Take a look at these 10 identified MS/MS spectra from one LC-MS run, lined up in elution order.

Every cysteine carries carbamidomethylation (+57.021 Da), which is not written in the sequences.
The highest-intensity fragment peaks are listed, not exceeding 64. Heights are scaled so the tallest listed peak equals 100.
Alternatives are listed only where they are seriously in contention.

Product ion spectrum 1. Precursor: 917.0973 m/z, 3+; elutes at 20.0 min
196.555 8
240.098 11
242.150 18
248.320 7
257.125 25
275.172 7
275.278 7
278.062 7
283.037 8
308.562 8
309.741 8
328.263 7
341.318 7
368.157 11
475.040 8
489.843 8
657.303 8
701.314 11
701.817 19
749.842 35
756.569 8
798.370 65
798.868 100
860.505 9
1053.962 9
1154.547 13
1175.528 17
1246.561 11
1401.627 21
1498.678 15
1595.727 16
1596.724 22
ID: LQQQQQSQGQPPPEGGEGEREGEQK
Match probability: 90%
Theoretical neutral mass: 2748.2699 Da; Cleavages seen: 6 of 24; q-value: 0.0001
What each peak is: 798.87: y15^2 iso1, 798.37: y15^2, 749.84: y14^2, 257.13: int QQ, 1596.72: y15 iso1, 1401.63: y13, 242.15: b2, 1175.53: y11, 1595.73: y15, 1498.68: y14, 1154.55: b10, 701.31: y13^2, 1053.96: y20-17^2, 275.17: y2

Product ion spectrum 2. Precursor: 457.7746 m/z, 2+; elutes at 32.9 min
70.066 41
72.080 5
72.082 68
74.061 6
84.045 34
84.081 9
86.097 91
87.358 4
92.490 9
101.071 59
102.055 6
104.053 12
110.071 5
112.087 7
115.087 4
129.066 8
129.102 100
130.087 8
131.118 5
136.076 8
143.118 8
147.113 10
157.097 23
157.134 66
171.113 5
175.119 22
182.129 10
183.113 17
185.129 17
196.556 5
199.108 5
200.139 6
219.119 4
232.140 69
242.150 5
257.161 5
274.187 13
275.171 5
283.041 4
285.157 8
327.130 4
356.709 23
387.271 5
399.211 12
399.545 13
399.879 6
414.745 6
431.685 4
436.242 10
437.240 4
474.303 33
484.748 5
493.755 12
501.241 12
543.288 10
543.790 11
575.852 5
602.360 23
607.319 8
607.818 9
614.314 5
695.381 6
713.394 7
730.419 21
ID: ALQQSLVR
Match probability: 99%
Theoretical neutral mass: 913.5345 Da; Cleavages seen: 6 of 7; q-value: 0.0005
What each peak is: 86.10: Imm-L/I, 72.08: Imm-V, 157.13: a2, 101.07: Imm-Q, 84.05: Imm-Q-17, 474.30: y4, 602.36: y5, 356.71: y6-18^2, 175.12: y1, 730.42: y6, 185.13: b2, 274.19: y2, 713.39: y6-17, 112.09: Imm-R-17, 257.16: y2-17, 387.27: y3

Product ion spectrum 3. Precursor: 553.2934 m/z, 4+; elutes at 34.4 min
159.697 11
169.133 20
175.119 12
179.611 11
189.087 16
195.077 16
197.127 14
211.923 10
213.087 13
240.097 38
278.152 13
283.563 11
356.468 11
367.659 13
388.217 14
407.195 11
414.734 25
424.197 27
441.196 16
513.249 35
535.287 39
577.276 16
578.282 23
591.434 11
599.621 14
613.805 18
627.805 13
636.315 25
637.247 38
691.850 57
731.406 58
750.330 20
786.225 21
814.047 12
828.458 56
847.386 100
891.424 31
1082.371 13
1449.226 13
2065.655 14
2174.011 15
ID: RPSGQMRPDQTKPPVFGPSK
Match probability: 90%
Theoretical neutral mass: 2209.1426 Da; Cleavages seen: 7 of 19; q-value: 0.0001
What each peak is: 731.41: y7, 691.85: b12^2, 828.46: y8, 535.29: y5, 513.25: b9^2, 414.73: y8^2, 577.28: b10^2, 388.22: y4, 627.81: b11^2

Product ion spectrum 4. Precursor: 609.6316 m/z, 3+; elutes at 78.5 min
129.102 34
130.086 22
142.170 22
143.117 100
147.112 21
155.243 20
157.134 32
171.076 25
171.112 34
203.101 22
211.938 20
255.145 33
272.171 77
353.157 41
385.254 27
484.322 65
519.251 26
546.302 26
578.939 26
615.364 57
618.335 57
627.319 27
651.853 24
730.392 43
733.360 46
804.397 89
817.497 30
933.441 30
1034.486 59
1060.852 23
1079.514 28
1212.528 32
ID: AVTNHPQDSFDMVIPR
Match probability: 90%
Theoretical neutral mass: 1825.8781 Da; Cleavages seen: 8 of 15; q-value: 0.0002
What each peak is: 143.12: a2, 272.17: y2, 484.32: y4, 615.36: y5, 730.39: y6, 353.16: int TNH, 171.11: b2, 255.15: y2-17, 1212.53: b11, 1079.51: y9, 385.25: y3, 519.25: y13^3

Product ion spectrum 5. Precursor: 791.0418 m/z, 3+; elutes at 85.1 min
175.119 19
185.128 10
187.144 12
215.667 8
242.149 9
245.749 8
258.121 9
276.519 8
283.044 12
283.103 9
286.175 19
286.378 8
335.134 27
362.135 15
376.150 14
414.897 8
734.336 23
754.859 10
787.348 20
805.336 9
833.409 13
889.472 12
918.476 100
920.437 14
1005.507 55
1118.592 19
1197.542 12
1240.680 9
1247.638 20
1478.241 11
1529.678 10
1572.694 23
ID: IATLNQGTPYDYNSVMQYHR
Match probability: 90%
Theoretical neutral mass: 2370.1063 Da; Cleavages seen: 8 of 19; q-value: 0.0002
What each peak is: 734.34: y5, 1572.69: y12, 175.12: y1, 286.18: b3, 376.15: int PYD, 920.44: y7, 833.41: y6, 1197.54: y9, 185.13: b2

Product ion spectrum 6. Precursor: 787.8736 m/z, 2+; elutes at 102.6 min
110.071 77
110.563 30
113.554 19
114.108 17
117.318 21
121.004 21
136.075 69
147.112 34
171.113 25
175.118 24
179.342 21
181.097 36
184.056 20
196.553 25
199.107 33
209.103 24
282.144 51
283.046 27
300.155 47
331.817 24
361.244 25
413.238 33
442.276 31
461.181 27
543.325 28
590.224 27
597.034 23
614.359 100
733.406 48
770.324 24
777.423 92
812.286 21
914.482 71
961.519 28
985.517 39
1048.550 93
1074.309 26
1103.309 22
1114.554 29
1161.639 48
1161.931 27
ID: (pyro)-QWYEAHYATPLGR
Match probability: 99%
Theoretical neutral mass: 1573.7314 Da; Cleavages seen: 8 of 12; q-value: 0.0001
What each peak is: 614.36: y6, 777.42: y7, 110.07: Imm-H, 914.48: y8, 136.08: Imm-Y, 985.52: y9, 181.10: int TP-18, 199.11: int TP, 442.28: y4, 1114.55: y10, 543.33: y5, 590.22: b4, 461.18: b3, 171.11: int LG, 175.12: y1, 209.10: int AH

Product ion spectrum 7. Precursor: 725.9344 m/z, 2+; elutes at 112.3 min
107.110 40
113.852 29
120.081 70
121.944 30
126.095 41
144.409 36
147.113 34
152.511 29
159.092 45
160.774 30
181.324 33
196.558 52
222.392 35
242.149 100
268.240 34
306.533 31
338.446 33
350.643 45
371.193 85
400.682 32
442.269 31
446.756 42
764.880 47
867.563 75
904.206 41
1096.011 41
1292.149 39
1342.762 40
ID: IQEVNPLLNAVIK
Match probability: 90%
Theoretical neutral mass: 1449.8555 Da; Cleavages seen: 4 of 12; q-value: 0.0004
What each peak is: 242.15: b2, 371.19: b3, 867.56: y8, 147.11: y1

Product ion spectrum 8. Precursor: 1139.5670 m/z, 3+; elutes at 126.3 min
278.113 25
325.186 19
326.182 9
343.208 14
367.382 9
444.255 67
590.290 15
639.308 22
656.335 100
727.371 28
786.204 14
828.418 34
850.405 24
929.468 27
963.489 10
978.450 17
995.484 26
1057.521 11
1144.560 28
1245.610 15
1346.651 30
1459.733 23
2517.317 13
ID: YNVNVYELPDQGQPNLILTTSQTTAPDTPAR
Match probability: 90%
Theoretical neutral mass: 3415.6896 Da; Cleavages seen: 14 of 30; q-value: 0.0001
What each peak is: 656.34: y6, 444.26: y4, 828.42: y8, 1346.65: y13, 1144.56: y11, 727.37: y7, 929.47: y9, 995.48: b8, 278.11: b2, 1459.73: y14, 639.31: y6-17, 325.19: int PNL, 978.45: b8-17, 1245.61: y12, 590.29: b5, 343.21: y3, 1057.52: y10, 326.18: y3-17

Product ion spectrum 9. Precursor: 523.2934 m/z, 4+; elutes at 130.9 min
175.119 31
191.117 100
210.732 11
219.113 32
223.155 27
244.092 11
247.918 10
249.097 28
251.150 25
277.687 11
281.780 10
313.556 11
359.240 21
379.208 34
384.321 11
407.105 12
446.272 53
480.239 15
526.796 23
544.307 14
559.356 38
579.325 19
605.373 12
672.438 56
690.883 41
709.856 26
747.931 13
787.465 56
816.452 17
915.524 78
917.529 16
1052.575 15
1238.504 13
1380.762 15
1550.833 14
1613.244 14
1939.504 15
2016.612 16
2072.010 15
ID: AFLQHILSQHQDLLSAIR
Match probability: 99%
Theoretical neutral mass: 2089.1433 Da; Cleavages seen: 11 of 17; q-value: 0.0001
What each peak is: 191.12: a2, 915.52: y8, 672.44: y6, 787.47: y7, 446.27: y4, 690.88: y12^2, 559.36: y5, 379.21: int LQH, 219.11: b2, 175.12: y1, 223.16: int HI-28, 709.86: b12^2, 251.15: int HI, 526.80: y9^2, 359.24: y3, 1380.76: y12, 1052.58: y9, 544.31: y14^3, 244.09: int QD

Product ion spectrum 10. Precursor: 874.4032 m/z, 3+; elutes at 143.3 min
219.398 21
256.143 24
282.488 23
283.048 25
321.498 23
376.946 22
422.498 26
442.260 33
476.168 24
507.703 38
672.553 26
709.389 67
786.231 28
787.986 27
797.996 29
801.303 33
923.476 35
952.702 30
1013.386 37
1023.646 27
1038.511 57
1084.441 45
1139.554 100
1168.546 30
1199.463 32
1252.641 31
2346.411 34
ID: VADPWGGSHMMEALTDDVYNTALK
Match probability: 90%
Theoretical neutral mass: 2620.1938 Da; Cleavages seen: 6 of 23; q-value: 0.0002
What each peak is: 1139.55: y10, 709.39: y6, 1038.51: y9, 923.48: y8, 1252.64: y11, 1168.55: y21^2

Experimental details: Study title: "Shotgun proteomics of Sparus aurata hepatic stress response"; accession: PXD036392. This one is from Sparus aurata. Conditions of this sample: material: liver; trial: overcrowding; time: 54 days. The peptides result from digestion with trypsin. Run on Q Exactive.